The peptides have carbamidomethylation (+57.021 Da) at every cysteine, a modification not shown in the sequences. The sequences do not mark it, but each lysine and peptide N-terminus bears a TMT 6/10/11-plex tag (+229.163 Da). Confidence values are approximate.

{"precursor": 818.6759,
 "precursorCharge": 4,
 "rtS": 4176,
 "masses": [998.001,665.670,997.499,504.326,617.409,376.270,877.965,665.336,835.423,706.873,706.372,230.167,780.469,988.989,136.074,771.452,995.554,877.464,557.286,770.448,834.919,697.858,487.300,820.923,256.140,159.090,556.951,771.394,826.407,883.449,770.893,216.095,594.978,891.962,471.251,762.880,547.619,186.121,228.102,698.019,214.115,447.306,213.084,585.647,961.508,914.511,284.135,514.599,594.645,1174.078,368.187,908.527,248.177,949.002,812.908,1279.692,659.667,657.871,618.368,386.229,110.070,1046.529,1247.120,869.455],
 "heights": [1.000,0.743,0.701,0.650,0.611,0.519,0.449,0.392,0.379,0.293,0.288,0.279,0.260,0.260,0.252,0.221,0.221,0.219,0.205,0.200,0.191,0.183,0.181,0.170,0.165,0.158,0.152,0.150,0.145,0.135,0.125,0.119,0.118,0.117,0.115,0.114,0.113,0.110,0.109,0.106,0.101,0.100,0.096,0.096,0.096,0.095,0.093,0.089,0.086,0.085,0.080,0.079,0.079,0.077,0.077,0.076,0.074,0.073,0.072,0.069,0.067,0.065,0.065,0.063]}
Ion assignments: 136.074: immonium Y | 159.090: immonium W | 213.084: int(PD) | 216.095: int(SQ) | 230.167: tag ion | 256.140: int(PW-CO) | 284.135: int(PW) | 376.270: y1 | 386.229: b5^2+ | 471.251: b11^3+ | 487.300: y2-NH3 | 504.326: y2 | 556.951: b13^3+ | 557.286: b13^3+ M+1 | 594.645: b14^3+ | 594.978: b14^3+ M+1 | 617.409: y3 | 665.336: b16^3+ | 665.670: b16^3+ M+1 | 697.858: b11-NH3^2+ | 706.372: b11^2+ | 706.873: b11^2+ M+1 | 770.893: b12^2+ | 771.394: b12^2+ M+1 | 771.452: b5 | 780.469: y4 | 826.407: b13-NH3^2+ | 834.919: b13^2+ | 835.423: b13^2+ M+1 | 908.527: y5 | 988.989: b16-NH3^2+ | 995.554: y6 | 997.499: b16^2+ | 998.001: b16^2+ M+1 | 1279.692: b10-NH3
Likeliest peptide: INSRAPNRASDEQIPDPWSQYLQK
Estimated probability: 90%
Not ruled out: none found
PTMs: only the fixed ones | Elemental formula: C138[13C]8H229N39[15N]2O44 | Precursor mass error: -12.4 ppm | From protein: Trafficking protein particle complex 8 (Trappc8, A0A286YCX6) | Protein's organism: Mus musculus | Order taken from the database: I1-A5, P6-D11, P15-D16, P17-W18

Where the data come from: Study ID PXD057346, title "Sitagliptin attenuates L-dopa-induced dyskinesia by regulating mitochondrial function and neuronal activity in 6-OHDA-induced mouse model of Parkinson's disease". The sample is from Mus musculus. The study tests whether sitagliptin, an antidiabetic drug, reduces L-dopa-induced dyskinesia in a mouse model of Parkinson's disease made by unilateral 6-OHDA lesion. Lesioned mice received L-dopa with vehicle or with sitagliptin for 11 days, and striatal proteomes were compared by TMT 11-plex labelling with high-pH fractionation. Sample conditions: run type: fraction series; material: striatum; mixed conditions: vehicle + L-dopa and sitagliptin + L-dopa; fraction: fraction 11. Digestion protease: trypsin. Tandem mass spectra were obtained on Orbitrap Exploris 240 by means of HCD fragmentation.